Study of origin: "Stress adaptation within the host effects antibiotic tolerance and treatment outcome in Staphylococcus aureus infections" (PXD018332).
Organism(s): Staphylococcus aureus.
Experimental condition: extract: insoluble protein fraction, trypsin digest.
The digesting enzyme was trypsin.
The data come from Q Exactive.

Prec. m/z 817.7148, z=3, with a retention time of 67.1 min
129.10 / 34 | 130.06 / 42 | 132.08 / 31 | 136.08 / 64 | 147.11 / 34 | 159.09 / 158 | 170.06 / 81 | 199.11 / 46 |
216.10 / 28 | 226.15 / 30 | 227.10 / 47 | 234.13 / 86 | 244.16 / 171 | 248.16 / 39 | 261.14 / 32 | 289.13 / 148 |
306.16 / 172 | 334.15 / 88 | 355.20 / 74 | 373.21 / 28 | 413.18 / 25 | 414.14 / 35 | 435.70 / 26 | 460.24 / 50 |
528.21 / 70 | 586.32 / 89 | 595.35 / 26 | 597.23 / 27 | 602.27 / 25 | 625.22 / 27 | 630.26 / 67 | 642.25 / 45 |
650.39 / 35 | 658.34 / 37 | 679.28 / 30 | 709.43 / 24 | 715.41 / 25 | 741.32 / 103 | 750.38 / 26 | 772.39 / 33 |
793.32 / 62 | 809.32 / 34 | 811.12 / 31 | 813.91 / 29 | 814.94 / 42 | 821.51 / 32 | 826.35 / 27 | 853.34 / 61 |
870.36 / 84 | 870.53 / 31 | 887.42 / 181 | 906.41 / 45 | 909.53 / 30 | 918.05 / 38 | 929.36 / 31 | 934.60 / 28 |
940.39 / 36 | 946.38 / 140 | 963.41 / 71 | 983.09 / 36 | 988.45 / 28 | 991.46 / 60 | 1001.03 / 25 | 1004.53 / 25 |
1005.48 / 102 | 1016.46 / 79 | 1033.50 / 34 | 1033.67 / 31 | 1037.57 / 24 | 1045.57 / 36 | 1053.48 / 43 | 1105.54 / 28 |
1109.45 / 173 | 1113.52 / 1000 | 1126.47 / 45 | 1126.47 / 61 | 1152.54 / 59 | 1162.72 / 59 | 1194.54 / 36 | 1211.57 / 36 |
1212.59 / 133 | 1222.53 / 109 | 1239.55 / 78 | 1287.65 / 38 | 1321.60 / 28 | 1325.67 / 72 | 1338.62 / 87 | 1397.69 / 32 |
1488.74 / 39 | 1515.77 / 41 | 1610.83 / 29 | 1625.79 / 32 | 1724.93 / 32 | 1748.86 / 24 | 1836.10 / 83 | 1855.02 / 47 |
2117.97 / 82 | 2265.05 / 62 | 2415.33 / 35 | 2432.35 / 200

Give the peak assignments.
1113.52	y9
887.42	y7
1109.45	b8-NH3
306.16	a2
244.16	y2
159.09	immonium W
946.38	b7-NH3
1212.59	y10
1222.53	b9-NH3
741.32	internal-PEWDNV
586.32	y5
334.15	b2
1338.62	b10
2117.97	y17
1016.46	y8
1239.55	b9
355.20	y3-H2O
1325.67	y11
963.41	b7
528.21	internal-PEWD
136.08	immonium Y
2265.05	y18
1126.47	b8
227.10	internal-PE
199.11	internal-PE-CO
642.25	internal-PEWDN
1488.74	y12
1211.57	a9
147.11	y1
129.10	y1-H2O
809.32	b6-NH3
1625.79	y13
226.15	y2-H2O
373.21	y3
1321.60	b10-NH3
216.10	internal-NT
826.35	b6
435.70	y7-NH3++
413.18	internal-PEW

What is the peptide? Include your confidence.
#1 WFNTNYHYIVPEWDNVEPK: 0.99
Further peaks fit a co-eluting peptide: QDQNKPLPVEHQVLIIYALTK, charge 3, m/z 816.46; its peaks: y2 248.16, y5 595.35, y7 821.51, y8 934.60, y9 1033.67